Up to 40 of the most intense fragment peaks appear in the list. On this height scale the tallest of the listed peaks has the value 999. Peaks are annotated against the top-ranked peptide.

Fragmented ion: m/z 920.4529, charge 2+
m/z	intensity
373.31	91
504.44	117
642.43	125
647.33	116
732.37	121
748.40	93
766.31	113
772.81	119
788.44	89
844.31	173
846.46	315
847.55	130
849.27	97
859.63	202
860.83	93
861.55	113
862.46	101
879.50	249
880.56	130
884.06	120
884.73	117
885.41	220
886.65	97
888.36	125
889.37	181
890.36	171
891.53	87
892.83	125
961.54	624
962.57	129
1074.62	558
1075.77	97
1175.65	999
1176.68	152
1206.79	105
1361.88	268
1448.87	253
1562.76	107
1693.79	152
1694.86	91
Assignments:
y10 1175.65
y8 961.54
y9 1074.62
y7 846.46
y11 1361.88
y12 1448.87
b7 879.50
b14 1693.79
y10 iso1 1176.68
y7 iso1 847.55
b7 iso1 880.56
y8 iso1 962.57
y6 732.37
y4 504.44
b5-H2O 647.33
b6 766.31
b7-H2O 861.55
y13 or b13-H2O 1562.76
y9 iso1 1075.77
b6-H2O 748.40
y3 373.31
b14 iso1 1694.86
Suggested sequence: NYNSWTLDNDIMLIK
How sure: very strong, 99%
Modified residues: none | Elemental formula: C82H126N20O26S | Theoretical neutral mass: 1838.8873 Da | Matched intensity: 68%

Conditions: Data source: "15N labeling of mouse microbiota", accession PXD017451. Sample conditions: organism: Mus musculus gut microbiota; material: stool; treatment: 15N-labelled diet; mixture: labelled sample plus unlabelled day 0 reference. Digestion of the proteins employed trypsin. Run on LTQ Orbitrap Elite, fragmented with CID. Fragment m/z values are accurate only to about 0.5.